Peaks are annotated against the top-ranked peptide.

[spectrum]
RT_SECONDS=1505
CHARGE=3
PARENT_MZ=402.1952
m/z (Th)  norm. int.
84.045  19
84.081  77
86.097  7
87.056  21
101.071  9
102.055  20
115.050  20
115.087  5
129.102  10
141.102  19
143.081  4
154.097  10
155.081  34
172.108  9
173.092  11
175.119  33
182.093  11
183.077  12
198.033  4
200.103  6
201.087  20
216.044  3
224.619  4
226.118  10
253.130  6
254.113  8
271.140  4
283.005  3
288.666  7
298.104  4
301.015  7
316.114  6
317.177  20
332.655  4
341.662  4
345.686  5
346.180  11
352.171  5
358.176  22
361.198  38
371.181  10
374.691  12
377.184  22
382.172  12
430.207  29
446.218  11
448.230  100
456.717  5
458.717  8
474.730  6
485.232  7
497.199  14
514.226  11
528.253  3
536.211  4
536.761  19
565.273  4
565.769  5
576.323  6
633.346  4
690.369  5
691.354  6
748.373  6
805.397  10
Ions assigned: 175.119 y1, 361.198 y2, 448.230 y3, 224.619 y3^2, 690.369 y4, 345.686 y4^2, 805.397 y5, 200.103 b2, 271.140 b3, 458.717 y6-H2O^2, 182.093 b2-H2O, 183.077 b2-NH3, 253.130 b3-H2O, 254.113 b3-NH3, 382.172 b4-H2O, 497.199 b5-H2O, 101.071 a1, 172.108 a2, 298.104 internal AED-H2O, 316.114 internal AED, 84.045 immonium E-H2O, 102.055 immonium E
Best match: QAAEDK[GG]SWR
Certainty: very high
Mods: a diglycine remnant of ubiquitin on K6
Molecular formula: C50H77N17O18
Precursor error: +0.4 ppm
Intensity explained: 40%
Precursor neutral mass: 1203.564 Da
Order not fixed by the main ion series: Q1-A2

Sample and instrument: The biological source of the sample is Mus musculus. Urea lysis, DTT reduction, iodoacetamide alkylation, trypsin digestion, C18 desalting, K-ε-GG antibody enrichment (PTMScan); nanoLC on 30 cm C18 column, Q Exactive Plus data-dependent top 10, positive mode. Recorded for this sample: material: macrophages; treatment: vehicle (PBS); extract: K-ε-GG ubiquitin remnant peptide enrichment. The peptides result from digestion with trypsin. Tandem mass spectra were obtained by HCD.